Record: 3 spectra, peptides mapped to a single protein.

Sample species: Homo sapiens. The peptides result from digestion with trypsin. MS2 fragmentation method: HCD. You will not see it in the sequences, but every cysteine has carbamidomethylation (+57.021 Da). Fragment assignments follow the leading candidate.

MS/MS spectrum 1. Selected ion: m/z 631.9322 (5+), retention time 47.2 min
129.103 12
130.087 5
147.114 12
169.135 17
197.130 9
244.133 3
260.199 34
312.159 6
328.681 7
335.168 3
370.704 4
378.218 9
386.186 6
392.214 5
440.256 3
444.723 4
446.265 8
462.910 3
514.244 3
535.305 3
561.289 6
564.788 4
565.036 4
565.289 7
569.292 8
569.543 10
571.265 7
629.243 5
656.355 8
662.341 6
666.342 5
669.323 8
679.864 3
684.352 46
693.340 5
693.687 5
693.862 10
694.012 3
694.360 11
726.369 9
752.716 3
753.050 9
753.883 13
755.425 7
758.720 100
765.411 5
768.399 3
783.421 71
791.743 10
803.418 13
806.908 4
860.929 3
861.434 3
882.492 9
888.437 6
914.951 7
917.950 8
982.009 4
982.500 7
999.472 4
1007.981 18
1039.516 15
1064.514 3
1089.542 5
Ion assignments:
| m/z | ion |
|---|---|
| 147.114 | y1 +K |
| 260.199 | y2 +L |
| 446.265 | y4 +AD |
| 561.289 | y5 +D |
| 662.341 | y6 +T |
| 888.437 | y8 +PE |
| 444.723 | y8++ |
| 753.883 | y13++ |
| 803.418 | y14++ +V |
| 860.929 | y15++ +D |
| 917.950 | y16++ +N |
| 982.009 | y17++ +K |
| 1039.516 | y18++ +D |
| 693.340 | y18+++ |
| 726.369 | y19+++ +V |
| 758.720 | y20+++ +P |
| 791.743 | y21+++ +V |
| 386.186 | b3 +TFH |
| 514.244 | b5 +GA |
| 571.265 | b6 +G |
| 684.352 | b7 +L |
| 783.421 | b8 +V |
| 392.214 | b8++ |
| 882.492 | b9 +V |
| 129.103 | y1-H2O |
| 130.087 | y1-NH3 |
| 666.342 | b7-H2O |
| 765.411 | b8-H2O |
| 656.355 | a7 |
| 755.425 | a8 |
| 169.135 | internal-VP-CO |
| 197.130 | internal-VP |
| 244.133 | internal-DK |
| 312.159 | internal-PVD |
| 440.256 | internal-PVDK |
| 629.243 | internal-PETDAD |
| 669.323 | internal-PVDKND |
| 861.434 | y15++ isotope |
Peptide: TFHGAGLVVPVDKNDVGYRELPETDADLK
How sure: confident, 99%
Close rivals: -

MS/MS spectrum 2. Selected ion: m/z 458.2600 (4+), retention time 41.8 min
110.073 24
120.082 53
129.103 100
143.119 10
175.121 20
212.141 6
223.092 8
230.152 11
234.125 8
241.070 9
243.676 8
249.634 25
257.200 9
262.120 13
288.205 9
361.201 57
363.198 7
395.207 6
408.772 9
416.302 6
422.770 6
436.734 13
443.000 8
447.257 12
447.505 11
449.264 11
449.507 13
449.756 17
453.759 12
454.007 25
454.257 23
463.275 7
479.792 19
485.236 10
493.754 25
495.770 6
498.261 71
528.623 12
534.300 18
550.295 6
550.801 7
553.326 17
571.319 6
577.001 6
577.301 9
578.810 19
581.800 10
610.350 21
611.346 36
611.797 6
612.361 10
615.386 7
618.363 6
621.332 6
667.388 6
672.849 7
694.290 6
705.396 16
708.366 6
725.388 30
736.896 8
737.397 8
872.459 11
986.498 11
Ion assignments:
| m/z | ion |
|---|---|
| 175.121 | y1 +R |
| 361.201 | y2 +W |
| 498.261 | y3 +H |
| 249.634 | y3++ |
| 611.346 | y4 +L |
| 725.388 | y5 +N |
| 363.198 | y5++ |
| 872.459 | y6 +F |
| 436.734 | y6++ |
| 986.498 | y7 +N |
| 493.754 | y7++ |
| 550.295 | y8++ +L |
| 578.810 | y9++ +G |
| 672.849 | y11++ +ST |
| 736.896 | y12++ +K |
| 534.300 | y13+++ +K |
| 577.001 | y14+++ +K |
| 230.152 | b2 +TK |
| 243.676 | b4++ +KK |
| 422.770 | b8++ |
| 479.792 | b9++ +N |
| 553.326 | b10++ +F |
| 610.350 | b11++ +N |
| 708.366 | y5-NH3 |
| 212.141 | b2-H2O |
| 453.759 | precursor-H2O++++ |
| 454.007 | precursor-NH3++++ |
| 234.125 | internal-NF-CO |
| 257.200 | internal-KK |
| 262.120 | internal-NF |
| 110.073 | imm H |
| 120.082 | imm F |
| 454.257 | precursor-NH3++++ isotope |
| 550.801 | y8++ isotope |
| 737.397 | y12++ isotope |
Peptide: TKKKSTGLNFNLHWR
How sure: probable, 90%
Close rivals: -

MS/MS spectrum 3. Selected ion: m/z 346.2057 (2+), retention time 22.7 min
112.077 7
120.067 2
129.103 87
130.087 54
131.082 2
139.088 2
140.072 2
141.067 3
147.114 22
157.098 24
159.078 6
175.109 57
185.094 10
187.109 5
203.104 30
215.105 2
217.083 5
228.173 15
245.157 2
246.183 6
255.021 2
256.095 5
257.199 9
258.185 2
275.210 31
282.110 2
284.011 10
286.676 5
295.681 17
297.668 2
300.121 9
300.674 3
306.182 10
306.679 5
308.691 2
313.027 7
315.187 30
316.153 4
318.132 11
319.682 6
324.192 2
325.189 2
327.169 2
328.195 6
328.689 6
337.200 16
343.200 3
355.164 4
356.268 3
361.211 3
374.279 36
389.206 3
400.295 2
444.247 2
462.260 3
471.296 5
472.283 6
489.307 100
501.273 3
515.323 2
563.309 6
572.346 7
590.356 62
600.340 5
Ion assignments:
| m/z | ion |
|---|---|
| 147.114 | y1 +K |
| 275.210 | y2 +K |
| 374.279 | y3 +V |
| 489.307 | y4 +D |
| 245.157 | y4++ |
| 590.356 | y5 +T |
| 295.681 | y5++ |
| 203.104 | b2 +TT |
| 318.132 | b3 +D |
| 129.103 | y1-H2O |
| 130.087 | y1-NH3 |
| 257.199 | y2-H2O |
| 258.185 | y2-NH3 |
| 356.268 | y3-H2O |
| 471.296 | y4-H2O |
| 472.283 | y4-NH3 |
| 572.346 | y5-H2O |
| 286.676 | y5-H2O++ |
| 185.094 | b2-H2O |
| 300.121 | b3-H2O |
| 175.109 | a2 |
| 337.200 | precursor-H2O++ |
| 187.109 | internal-DV-CO |
| 215.105 | internal-DV |
| 217.083 | internal-TD |
| 228.173 | internal-VK |
| 316.153 | internal-TDV |
| 343.200 | internal-DVK |
| 444.247 | internal-TDVK |
Peptide: TTDVKK
How sure: confident, 99%
Close rivals: -

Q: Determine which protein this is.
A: Histone PARylation factor 1 (HPF1, Q9NWY4).

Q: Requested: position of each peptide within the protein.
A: TTDVKK (20-25), TKKKSTGLNFNLHWR (93-107), TFHGAGLVVPVDKNDVGYRELPETDADLK (221-249).

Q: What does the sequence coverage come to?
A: The covered part amounts to 50 of 346 residues (14%).